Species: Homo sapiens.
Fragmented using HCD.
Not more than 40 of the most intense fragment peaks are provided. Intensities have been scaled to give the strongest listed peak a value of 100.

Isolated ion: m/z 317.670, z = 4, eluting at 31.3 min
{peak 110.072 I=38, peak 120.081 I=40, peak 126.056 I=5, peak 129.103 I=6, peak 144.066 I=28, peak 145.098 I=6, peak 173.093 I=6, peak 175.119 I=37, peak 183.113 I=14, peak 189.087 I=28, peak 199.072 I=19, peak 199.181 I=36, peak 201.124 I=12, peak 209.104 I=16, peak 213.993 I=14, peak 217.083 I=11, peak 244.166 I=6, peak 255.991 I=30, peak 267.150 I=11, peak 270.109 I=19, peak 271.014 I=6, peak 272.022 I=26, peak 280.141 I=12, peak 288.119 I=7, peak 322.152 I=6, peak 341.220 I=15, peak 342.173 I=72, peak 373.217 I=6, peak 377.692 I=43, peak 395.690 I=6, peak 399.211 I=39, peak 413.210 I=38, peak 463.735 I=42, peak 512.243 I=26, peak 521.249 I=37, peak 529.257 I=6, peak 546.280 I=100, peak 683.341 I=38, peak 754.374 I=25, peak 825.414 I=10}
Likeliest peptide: LLDTAAHFSHR
Estimated probability: 0.99
Other candidates: none found
PTMs: none
Matched intensity: 80%
Precursor neutral mass: 1266.651 Da
Peaks accounted for: 110.072 = H immonium, 120.081 = F immonium, 145.098 = internal TA-28, 173.093 = internal TA, 175.119 = y1, 189.087 = internal DT-28, 199.072 = internal DT-18, 199.181 = a2, 209.104 = internal AH, 217.083 = internal DT, 270.109 = internal DTA-18, 280.141 = internal AAH, 288.119 = internal DTA, 342.173 = y5^2, 377.692 = y6^2, 399.211 = y3, 413.210 = y7^2, 463.735 = y8^2, 512.243 = y9-18^2, 521.249 = y9^2, 529.257 = y4-17, 546.280 = y4, 683.341 = y5, 754.374 = y6, 825.414 = y7